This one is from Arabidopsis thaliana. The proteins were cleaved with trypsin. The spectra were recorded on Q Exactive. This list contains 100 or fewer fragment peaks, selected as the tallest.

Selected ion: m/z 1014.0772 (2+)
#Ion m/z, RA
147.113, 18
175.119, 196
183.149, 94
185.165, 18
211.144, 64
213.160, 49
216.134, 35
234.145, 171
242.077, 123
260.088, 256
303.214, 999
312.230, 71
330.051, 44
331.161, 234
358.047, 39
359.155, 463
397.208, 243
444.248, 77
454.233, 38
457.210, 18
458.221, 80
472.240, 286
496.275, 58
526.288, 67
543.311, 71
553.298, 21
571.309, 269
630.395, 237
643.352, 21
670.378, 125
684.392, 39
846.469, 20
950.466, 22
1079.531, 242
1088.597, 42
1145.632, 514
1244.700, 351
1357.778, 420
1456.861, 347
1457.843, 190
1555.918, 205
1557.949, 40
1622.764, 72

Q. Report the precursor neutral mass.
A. 2026.140 Da, obtained as 2 × (m/z − 1.00728).

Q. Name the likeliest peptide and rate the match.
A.
1. GSDVIVVLVGNKTDLVDKR | near certain, 99%

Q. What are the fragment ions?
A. y1 = 175.12, internal VI-CO = 185.17, internal VI = 213.16, b3-H2O = 242.08, b3 = 260.09, y2 = 303.21, internal VIV = 312.23, a4 = 331.16, b4 = 359.16, a5 = 444.25, b5-H2O = 454.23, b5 = 472.24, a6 = 543.31, b6-H2O = 553.30, b6 = 571.31, y5 = 630.40, b7 = 670.38, y7 = 846.47, y9 = 1088.60, y10 = 1145.63, y11 = 1244.70, y12 = 1357.78, y13 = 1456.86, y14 = 1555.92

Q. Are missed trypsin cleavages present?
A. The peptide has 2, after K12 and K18.

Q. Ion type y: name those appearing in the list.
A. y1, y2, y5, y7, y9, y10, y11, y12, y13 and y14.

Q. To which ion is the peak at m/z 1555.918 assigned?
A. m/z 1555.918, ion y14, the last 14 residues (VVLVGNKTDLVDKR), charge 1+.